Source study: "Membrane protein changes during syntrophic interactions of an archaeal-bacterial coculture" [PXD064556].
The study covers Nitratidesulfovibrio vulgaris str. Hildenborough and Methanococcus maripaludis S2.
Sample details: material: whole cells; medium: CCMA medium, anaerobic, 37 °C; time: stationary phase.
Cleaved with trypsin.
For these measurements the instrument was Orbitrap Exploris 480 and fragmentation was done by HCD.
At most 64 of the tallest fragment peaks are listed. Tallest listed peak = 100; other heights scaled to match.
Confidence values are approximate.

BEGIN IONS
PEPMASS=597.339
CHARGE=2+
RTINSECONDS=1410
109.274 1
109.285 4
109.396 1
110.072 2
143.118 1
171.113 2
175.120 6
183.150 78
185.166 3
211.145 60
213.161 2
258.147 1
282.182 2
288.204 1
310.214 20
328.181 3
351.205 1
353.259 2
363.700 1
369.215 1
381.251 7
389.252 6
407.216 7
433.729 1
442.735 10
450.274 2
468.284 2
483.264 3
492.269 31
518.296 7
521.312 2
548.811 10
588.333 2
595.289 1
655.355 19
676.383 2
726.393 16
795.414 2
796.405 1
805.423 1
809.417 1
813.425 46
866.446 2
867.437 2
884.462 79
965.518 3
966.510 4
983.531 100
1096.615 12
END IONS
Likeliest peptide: PIVASAHETIR
Est. probability: 0.99
Formula: C52H88N16O16; Matched intensity: 98%; Cleavages seen: 10 of 10; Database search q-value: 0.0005; Species: Methanococcus maripaludis; Cleavage: one end was not made by the enzyme; Order not fixed by the main ion series: none
Ion assignments:
983.531  y9
884.462  y8
183.150  a2
211.145  b2
813.425  y7
492.269  y9^2+
310.214  b3
655.355  y5
726.393  y6
1096.615  y10
548.811  y10^2+
442.735  y8^2+
381.251  b4
407.216  y7^2+
518.296  y4
175.120  y1
389.252  y3
966.510  y9-17
965.518  y9-18
185.166  int. IV-28
483.264  y9-18^2+
328.181  y5^2+
588.333  precursor-18^2+
866.446  y8-18
867.437  y8-17
468.284  b5
353.259  a4
171.113  int. VA
213.161  int. IV
450.274  b5-18
521.312  b6-18
676.383  b7
795.414  y7-18
110.072  imm. H
796.405  y7-17
363.700  y6^2+
143.118  int. VA-28
288.204  y2
805.423  b8
258.147  int. VAS
433.729  y8-18^2+